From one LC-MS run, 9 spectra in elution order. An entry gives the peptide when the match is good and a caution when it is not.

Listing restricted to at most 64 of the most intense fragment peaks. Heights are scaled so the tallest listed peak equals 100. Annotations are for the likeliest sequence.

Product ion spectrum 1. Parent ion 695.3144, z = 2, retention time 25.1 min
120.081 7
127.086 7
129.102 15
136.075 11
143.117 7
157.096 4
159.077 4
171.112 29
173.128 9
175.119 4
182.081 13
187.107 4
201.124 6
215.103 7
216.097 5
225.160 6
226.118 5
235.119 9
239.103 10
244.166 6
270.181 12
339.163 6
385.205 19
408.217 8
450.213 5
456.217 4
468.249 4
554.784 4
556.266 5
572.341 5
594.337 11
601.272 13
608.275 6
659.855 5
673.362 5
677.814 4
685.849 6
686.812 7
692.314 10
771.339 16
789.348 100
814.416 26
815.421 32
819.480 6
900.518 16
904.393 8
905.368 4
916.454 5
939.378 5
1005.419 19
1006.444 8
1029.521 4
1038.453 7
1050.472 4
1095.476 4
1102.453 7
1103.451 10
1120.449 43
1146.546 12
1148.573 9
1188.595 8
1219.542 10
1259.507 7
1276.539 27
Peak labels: 129.102 [internal GV-CO] | 136.075 [immonium Y] | 143.117 [a2] | 157.096 [internal GV] | 159.077 [internal TG] | 171.112 [b2] | 182.081 [y1] | 187.107 [internal VD-CO] | 215.103 [internal VD] | 216.097 [internal TN] | 235.119 [internal PH] | 239.103 [y2] | 270.181 [b3] | 385.205 [b4] | 468.249 [b5-H2O] | 601.272 [b6] | 608.275 [internal PHTNTG] | 686.812 [p-NH3++] | 771.339 [y7-H2O] | 789.348 [y7] | 904.393 [y8] | 1005.419 [y9] | 1050.472 [b10] | 1102.453 [y10-H2O] | 1120.449 [y10] | 1219.542 [y11] | 1259.507 [y12-NH3] | 1276.539 [y12]
Best candidate: LGVDTDPHTNTGY, 0.99
Calculated mass: 1388.6208 Da; Mass error: -4.7 ppm; Cleavages seen: 9 of 12; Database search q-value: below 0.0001

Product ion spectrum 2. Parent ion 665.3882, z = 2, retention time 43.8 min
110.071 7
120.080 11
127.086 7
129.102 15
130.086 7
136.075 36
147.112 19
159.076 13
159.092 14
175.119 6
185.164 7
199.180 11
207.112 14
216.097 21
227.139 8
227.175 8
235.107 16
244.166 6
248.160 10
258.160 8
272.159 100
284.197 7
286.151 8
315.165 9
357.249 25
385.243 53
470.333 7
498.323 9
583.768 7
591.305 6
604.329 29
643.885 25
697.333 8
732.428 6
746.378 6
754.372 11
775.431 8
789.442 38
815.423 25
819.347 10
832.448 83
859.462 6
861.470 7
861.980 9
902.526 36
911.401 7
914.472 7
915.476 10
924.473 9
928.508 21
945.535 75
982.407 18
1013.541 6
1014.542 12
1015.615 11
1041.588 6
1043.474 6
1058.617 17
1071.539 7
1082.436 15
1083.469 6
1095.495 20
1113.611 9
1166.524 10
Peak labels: 129.102 [y1-H2O] | 130.086 [y1-NH3] | 147.112 [y1] | 159.076 [b2] | 199.180 [internal LI-CO] | 227.175 [internal LI] | 244.166 [a3] | 272.159 [b3] | 284.197 [internal GLI] | 286.151 [internal GK[Carbamyl]G] | 357.249 [a4] | 385.243 [b4] | 470.333 [a5] | 498.323 [b5] | 604.329 [y6] | 775.431 [y7] | 815.423 [y8-NH3] | 832.448 [y8] | 928.508 [y9-NH3] | 945.535 [y9] | 1041.588 [y10-NH3] | 1058.617 [y10]
Best candidate: TGLIIGK[Carbamyl]GGETIK, 0.90
Calculated mass: 1328.7664 Da; Mass error: -3.4 ppm; Cleavages seen: 7 of 12; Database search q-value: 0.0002

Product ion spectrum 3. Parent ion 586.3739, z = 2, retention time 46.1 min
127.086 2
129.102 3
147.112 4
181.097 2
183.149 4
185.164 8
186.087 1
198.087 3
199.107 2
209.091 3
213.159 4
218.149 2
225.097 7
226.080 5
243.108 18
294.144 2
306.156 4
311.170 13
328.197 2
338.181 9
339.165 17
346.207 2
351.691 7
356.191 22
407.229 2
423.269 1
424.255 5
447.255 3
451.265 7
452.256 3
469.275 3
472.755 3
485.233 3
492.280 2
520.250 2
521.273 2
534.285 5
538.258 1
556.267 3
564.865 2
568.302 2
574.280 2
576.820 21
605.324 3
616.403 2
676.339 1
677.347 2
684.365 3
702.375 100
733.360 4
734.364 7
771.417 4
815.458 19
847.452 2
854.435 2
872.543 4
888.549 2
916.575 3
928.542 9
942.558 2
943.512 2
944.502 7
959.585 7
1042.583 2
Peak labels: 129.102 [y1-H2O] | 147.112 [y1] | 185.164 [a2] | 213.159 [b2] | 616.403 [y6] | 888.549 [y8] | 942.558 [y9-NH3] | 959.585 [y9]
Best candidate: VIATK[Carbamyl]VLGTVK, 0.25 / VLATK[Carbamyl]VLGTVK, 0.10 / other, 0.65

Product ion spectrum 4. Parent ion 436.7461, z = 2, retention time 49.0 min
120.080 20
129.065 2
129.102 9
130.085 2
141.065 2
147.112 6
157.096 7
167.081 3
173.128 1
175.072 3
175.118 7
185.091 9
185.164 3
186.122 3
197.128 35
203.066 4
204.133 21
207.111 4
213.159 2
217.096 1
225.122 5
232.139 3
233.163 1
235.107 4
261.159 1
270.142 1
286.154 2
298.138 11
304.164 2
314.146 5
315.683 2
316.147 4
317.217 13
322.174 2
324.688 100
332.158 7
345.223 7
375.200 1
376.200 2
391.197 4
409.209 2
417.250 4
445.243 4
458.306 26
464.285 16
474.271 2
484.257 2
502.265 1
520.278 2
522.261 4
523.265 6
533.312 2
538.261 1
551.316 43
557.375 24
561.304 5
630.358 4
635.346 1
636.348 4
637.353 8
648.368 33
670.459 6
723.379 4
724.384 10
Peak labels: 120.080 [immonium F] | 129.102 [y1-H2O] | 130.085 [y1-NH3] | 147.112 [y1] | 157.096 [internal PS-CO] | 167.081 [internal PS-H2O] | 185.091 [internal PS] | 186.122 [y2-H2O] | 197.128 [a2] | 204.133 [y2] | 207.111 [b2-H2O] | 217.096 [internal SF-H2O] | 225.122 [b2] | 233.163 [internal FL-CO] | 235.107 [internal SF] | 261.159 [internal FL] | 304.164 [b3-H2O] | 314.146 [internal PSF-H2O] | 315.683 [y6-H2O++] | 317.217 [y3] | 322.174 [b3] | 324.688 [y6++] | 332.158 [internal PSF] | 391.197 [b4-H2O] | 409.209 [b4] | 445.243 [internal LPSF] | 464.285 [y4] | 502.265 [internal PSFLG] | 538.261 [b5-H2O] | 551.316 [y5] | 630.358 [y6-H2O] | 648.368 [y6]
Best candidate: [Glu->pyro-Glu]-ELPSFLGK, 0.65 / other, 0.35

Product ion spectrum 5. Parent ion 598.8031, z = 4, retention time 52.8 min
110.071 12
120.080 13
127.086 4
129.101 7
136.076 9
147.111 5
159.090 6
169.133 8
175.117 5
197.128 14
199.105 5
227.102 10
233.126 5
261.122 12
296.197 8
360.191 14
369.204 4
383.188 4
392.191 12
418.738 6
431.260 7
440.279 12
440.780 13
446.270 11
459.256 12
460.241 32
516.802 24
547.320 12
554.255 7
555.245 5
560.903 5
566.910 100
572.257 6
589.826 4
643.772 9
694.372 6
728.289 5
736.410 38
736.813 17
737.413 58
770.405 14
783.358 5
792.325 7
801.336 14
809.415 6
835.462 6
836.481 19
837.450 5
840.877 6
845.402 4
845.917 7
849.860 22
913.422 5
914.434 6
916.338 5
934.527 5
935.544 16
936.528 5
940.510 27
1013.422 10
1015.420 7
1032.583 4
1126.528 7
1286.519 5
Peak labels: 120.080 [immonium F] | 129.101 [y1-H2O] | 147.111 [y1] | 383.188 [b4-NH3] | 446.270 [y4] | 547.320 [y5] | 554.255 [b6-H2O] | 555.245 [b6-NH3] | 572.257 [b6] | 694.372 [y6] | 809.415 [y7] | 845.402 [y15-H2O++] | 845.917 [y15-NH3++] | 914.434 [b17-H2O++]
Best candidate: QATVGDINTERPGMLDFTGK[Carbamyl]AK, 0.40 / other, 0.60

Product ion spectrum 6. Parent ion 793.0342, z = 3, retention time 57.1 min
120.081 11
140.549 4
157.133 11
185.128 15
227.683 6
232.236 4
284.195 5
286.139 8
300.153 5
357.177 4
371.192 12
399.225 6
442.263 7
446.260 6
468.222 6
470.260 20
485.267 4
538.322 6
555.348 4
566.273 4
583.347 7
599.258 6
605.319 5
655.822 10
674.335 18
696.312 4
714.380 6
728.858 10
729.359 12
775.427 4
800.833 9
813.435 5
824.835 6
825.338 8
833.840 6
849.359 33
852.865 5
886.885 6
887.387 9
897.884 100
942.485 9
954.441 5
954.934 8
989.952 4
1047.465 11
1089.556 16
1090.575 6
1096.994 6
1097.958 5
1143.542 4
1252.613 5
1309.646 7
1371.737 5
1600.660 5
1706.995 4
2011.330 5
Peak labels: 157.133 [a2] | 185.128 [b2] | 284.195 [b3] | 286.139 [internal VDA] | 300.153 [internal DAL] | 399.225 [b4] | 442.263 [a5] | 470.260 [b5] | 555.348 [a6] | 583.347 [b6] | 599.258 [y5] | 696.312 [y6] | 800.833 [y14++] | 849.359 [y15++] | 897.884 [y16++] | 954.441 [y17++] | 954.934 [y17++ 13C] | 989.952 [y18++] | 1047.465 [y19++] | 1096.994 [y20++] | 1600.660 [y14]
Best candidate: AIVDALPPPC[Carbamidomethyl]ESAC[Carbamidomethyl]TVPTDVDK with a sodium ion in place of a proton (+21.982 Da) (unlocalised), 0.40 / other, 0.60

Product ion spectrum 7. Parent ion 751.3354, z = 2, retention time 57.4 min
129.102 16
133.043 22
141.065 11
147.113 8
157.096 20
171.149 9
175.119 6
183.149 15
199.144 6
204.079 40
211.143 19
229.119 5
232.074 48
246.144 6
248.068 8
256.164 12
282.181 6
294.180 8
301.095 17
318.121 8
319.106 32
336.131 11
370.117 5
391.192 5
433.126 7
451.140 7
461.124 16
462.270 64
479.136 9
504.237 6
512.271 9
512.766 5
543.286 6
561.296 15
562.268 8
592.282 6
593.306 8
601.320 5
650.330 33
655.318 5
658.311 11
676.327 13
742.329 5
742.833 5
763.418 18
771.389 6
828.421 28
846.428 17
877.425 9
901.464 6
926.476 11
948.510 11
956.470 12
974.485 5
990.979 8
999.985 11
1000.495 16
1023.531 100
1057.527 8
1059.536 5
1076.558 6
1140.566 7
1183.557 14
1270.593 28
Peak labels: 129.102 [y1-H2O] | 133.043 [a1] | 147.113 [y1] | 204.079 [a2] | 232.074 [b2] | 248.068 [internal SC[Carbamidomethyl]] | 294.180 [y2] | 301.095 [b3-H2O] | 319.106 [b3] | 451.140 [a4] | 461.124 [b4-H2O] | 462.270 [y4] | 479.136 [b4] | 512.271 [y9++] | 562.268 [internal PYLGM] | 592.282 [y10++] | 593.306 [y5] | 650.330 [y6] | 742.329 [p-H2O++] | 742.833 [p-H2O++ 13C] | 763.418 [y7] | 926.476 [y8] | 1023.531 [y9] | 1183.557 [y10] | 1270.593 [y11]
Best candidate: C[Carbamidomethyl]ASC[Carbamidomethyl]PYLGMPAFK, 0.99
Calculated mass: 1500.6564 Da; Mass error: -0.1 ppm; Cleavages seen: 10 of 12; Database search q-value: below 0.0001

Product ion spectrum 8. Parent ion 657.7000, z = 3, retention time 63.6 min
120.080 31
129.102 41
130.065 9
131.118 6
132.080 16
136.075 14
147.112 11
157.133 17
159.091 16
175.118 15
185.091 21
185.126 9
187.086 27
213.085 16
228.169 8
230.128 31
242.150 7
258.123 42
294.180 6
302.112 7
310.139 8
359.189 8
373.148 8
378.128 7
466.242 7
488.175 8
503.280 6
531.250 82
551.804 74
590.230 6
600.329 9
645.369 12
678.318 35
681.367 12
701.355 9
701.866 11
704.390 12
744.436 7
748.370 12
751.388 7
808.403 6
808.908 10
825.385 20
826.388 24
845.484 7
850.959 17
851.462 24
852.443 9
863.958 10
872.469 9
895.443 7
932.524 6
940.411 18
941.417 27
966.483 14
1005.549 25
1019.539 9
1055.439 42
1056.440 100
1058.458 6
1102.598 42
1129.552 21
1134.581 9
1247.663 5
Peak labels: 120.080 [immonium F] | 129.102 [y1-H2O] | 147.112 [y1] | 294.180 [y2] | 645.369 [y5] | 744.436 [y6] | 845.484 [y7] | 850.959 [y15++] | 851.462 [y15++ 13C] | 932.524 [y8] | 1019.539 [y9] | 1134.581 [y10] | 1247.663 [y11]
Best candidate: K[Carbamyl]VPDKLLDSSTVTHLFK, 0.30 / KVPDK[Carbamyl]LLDSSTVTHLFK, 0.05 / other, 0.65

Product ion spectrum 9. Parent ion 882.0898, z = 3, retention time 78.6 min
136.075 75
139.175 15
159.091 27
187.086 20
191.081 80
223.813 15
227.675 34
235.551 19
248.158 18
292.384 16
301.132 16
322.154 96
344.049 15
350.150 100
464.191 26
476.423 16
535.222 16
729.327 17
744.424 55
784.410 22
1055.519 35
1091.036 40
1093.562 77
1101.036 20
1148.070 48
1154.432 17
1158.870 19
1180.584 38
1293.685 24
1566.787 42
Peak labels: 136.075 [immonium Y] | 159.091 [immonium W] | 248.158 [y2] | 322.154 [a2] | 350.150 [b2] | 464.191 [b3] | 535.222 [b4] | 744.424 [y7] | 1055.519 [y19++] | 1091.036 [y20++] | 1093.562 [y10] | 1148.070 [y21++] | 1180.584 [y11] | 1293.685 [y12] | 1566.787 [y14]
Best candidate: YWNADTDLVSWLSPHDPNSVVTK, 0.90
Calculated mass: 2643.2605 Da; Mass error: -4.9 ppm; Cleavages seen: 9 of 22; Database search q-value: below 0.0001

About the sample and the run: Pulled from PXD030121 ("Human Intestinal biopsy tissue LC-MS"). This sample is of Homo sapiens origin. Cleavage enzyme: trypsin. How were the spectra acquired? On Orbitrap Exploris 480, using HCD.